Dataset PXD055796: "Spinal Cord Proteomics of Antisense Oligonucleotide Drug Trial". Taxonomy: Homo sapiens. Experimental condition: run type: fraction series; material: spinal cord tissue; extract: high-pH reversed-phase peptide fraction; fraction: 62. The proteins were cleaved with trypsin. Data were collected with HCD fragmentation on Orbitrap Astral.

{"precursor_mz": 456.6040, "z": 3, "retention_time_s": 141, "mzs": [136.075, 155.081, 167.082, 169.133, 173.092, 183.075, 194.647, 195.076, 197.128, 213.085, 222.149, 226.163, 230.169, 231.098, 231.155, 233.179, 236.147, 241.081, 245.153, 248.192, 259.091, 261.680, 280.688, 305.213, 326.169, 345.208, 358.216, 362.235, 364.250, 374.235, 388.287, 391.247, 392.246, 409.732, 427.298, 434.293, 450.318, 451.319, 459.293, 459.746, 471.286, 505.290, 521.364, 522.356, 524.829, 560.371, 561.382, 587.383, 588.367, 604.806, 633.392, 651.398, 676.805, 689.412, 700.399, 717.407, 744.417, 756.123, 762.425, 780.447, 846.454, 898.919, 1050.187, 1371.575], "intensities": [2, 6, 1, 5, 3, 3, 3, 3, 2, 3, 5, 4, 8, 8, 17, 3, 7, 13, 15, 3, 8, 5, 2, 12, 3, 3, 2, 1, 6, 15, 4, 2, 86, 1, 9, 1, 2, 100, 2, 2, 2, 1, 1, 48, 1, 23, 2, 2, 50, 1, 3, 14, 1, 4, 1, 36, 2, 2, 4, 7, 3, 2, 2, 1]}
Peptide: [TMTpro]-SPVEEAK[TMTpro]
Conf.: 99%
Molecular formula: C48[13C]14H104N10[15N]4O19; Calculated monoisotopic mass: 1366.7953 Da; Explained intensity: 75%; Bonds covered: 5 of 6; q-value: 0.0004; Source protein: Neurofilament medium polypeptide (NEFM, P07197); Species: Homo sapiens
Fragment matches: 169.133 = int PV-CO, 197.128 = int PV, 226.163 = y1^2, 231.098 = int EE-CO, 241.081 = int EE-H2O, 259.091 = int EE, 261.680 = y2^2, 305.213 = intact tag, 326.169 = int PVE, 364.250 = a1, 392.246 = b1, 434.293 = y1-NH3, 451.319 = y1, 471.286 = b2-H2O, 522.356 = y2, 560.371 = a3, 588.367 = b3, 633.392 = y3-H2O, 651.398 = y3, 689.412 = a4, 717.407 = b4, 762.425 = y4-H2O, 780.447 = y4, 846.454 = b5